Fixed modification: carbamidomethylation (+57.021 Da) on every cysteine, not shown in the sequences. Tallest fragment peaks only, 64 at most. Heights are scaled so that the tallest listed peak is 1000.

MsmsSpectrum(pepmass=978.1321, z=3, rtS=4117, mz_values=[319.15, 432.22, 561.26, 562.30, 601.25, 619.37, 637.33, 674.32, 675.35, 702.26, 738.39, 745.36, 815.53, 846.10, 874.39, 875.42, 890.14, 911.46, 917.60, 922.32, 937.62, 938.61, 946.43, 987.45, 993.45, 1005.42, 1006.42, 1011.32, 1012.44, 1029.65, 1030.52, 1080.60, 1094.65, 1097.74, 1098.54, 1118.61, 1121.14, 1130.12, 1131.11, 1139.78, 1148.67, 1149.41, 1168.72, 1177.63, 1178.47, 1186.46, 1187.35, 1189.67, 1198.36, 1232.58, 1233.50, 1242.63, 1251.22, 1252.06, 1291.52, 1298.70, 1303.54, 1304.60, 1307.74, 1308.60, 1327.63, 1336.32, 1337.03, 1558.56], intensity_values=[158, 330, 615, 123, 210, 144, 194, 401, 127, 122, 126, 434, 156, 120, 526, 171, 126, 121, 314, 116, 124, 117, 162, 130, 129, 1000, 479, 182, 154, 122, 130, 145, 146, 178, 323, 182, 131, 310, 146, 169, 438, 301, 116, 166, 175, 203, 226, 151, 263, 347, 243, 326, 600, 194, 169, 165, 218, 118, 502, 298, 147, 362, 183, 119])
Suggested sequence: TTTSFVTSDASGSTSQAANIMEALELGSR (confidence 0.99)
Modifications: none
Elemental formula: C120H198N34O49S
Monoisotopic mass: 2931.3768 Da
Backbone bonds with an ion: 17 of 28
Protein's organism: Trypanosoma cruzi
Neutral mass: 2931.374 Da
Stretches of unproven order: T1-F5, S8-A10, S11-S13, T14-Q16, S28-R29
Ion assignments: 319.15 is y3; 432.22 is y4; 561.26 is y5; 674.32 is y6; 745.36 is y7; 874.39 is y8; 1005.42 is y9; 1118.61 is y10; 1232.58 is y11; 1303.54 is y12; 846.10 is y16^2+; 1148.67 is y23^2+; 1198.36 is y24^2+; 637.33 is b6; 738.39 is b7; 1011.32 is b10; 1558.56 is b16; 815.53 is b17^2+; 1094.65 is b22^2+; 1130.12 is b23^2+; 1186.46 is b24^2+; 1251.22 is b25^2+; 1307.74 is b26^2+; 1336.32 is b27^2+; 987.45 is y9-18; 922.32 is b9-18; 993.45 is b10-18; 1121.14 is b23-18^2+; 1177.63 is b24-18^2+; 1298.70 is b26-18^2+; 562.30 is y5 13C; 675.35 is y6 13C; 875.42 is y8 13C; 1006.42 is y9 13C; 1233.50 is y11 13C; 1304.60 is y12 13C

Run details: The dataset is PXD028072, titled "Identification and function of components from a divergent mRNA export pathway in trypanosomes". Material from Trypanosoma cruzi Dm28c was analysed. Sample details: strain: Dm28c; treatment: pull-down bait TcSub2. enzyme=trypsin. Acquisition instrument: LTQ Orbitrap XL ETD. The fragment scans are low resolution (about ±0.5 m/z).